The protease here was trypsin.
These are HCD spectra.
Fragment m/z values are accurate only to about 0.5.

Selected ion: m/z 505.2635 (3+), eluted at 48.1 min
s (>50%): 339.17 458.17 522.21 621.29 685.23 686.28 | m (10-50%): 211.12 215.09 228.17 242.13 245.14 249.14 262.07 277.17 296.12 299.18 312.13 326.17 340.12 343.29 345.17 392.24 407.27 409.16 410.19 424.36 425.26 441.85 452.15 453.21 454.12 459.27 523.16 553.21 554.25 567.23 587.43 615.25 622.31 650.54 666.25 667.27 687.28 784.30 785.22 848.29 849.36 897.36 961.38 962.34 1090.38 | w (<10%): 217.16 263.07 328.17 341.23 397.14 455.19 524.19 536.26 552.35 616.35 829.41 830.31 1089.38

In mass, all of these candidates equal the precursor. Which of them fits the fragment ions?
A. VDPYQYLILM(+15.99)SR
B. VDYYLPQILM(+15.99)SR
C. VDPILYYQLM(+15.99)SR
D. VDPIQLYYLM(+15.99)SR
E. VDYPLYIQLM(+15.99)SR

Choose D, VDPIQLYYLM(+15.99)SR.

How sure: 0.99
What each peak is:
- b_2, 215.09
- y_2, 262.07
- b_3, 312.13
- y_5++, 343.29
- a_4, 397.14
- y_3, 409.16
- y_3 M+1, 410.19
- b_4, 425.26
- y_4, 522.21
- y_4 M+1, 523.16
- y_8-H2O++ or b_5-NH3, 536.26
- b_5 or b_9++, 553.21
- y_10++, 650.54
- b_6, 666.25
- y_5, 685.23
- y_5 M+1, 686.28
- b_7, 829.41
- y_6, 848.29
- y_7, 961.38
- y_8, 1089.38